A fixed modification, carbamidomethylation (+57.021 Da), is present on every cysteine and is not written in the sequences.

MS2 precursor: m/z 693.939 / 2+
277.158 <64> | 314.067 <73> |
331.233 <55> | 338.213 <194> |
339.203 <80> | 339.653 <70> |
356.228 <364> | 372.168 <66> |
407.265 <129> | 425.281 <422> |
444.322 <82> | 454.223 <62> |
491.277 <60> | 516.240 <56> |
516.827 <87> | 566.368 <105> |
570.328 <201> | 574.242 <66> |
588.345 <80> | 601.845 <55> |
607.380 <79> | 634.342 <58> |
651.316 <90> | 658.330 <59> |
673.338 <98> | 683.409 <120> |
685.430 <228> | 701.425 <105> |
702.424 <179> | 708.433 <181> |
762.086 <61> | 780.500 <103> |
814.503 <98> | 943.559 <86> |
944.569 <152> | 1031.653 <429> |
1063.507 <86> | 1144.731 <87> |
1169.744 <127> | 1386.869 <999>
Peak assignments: 331.233 y3 +IAK, 444.322 y4 +L, 607.380 y5 +Y, 708.433 y6 +T, 1031.653 y9 +PII, 1144.731 y10 +L, 356.228 b3 +KNL, 566.368 b5 +PI, 780.500 b7 +IT, 943.559 b8 +Y, 1169.744 b10 +LI, 338.213 b3-H2O, 339.203 b3-NH3, 685.430 precursor-NH3^2, 1386.869 precursor, 588.345 internal-PIITY, 701.425 internal-PIITYL
Candidate: KNLPIITYLIAK, probability 0.99
Modified residues: none
Backbone bonds with an ion: 8 of 11
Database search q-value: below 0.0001
Protein's organism: Schizosaccharomyces pombe
Neutral mass: 1385.863 Da
Residues the ladder does not order: K1-N2, P4-I5, A11-K12

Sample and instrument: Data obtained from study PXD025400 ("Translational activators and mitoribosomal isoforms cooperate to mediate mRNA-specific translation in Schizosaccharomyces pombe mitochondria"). This sample is of Schizosaccharomyces pombe 927 origin. Sample conditions: material: mitochondria; extract: anti-cMyc immunoprecipitate. Enzyme used for proteolysis: trypsin. Spectra were acquired on timsTOF Pro.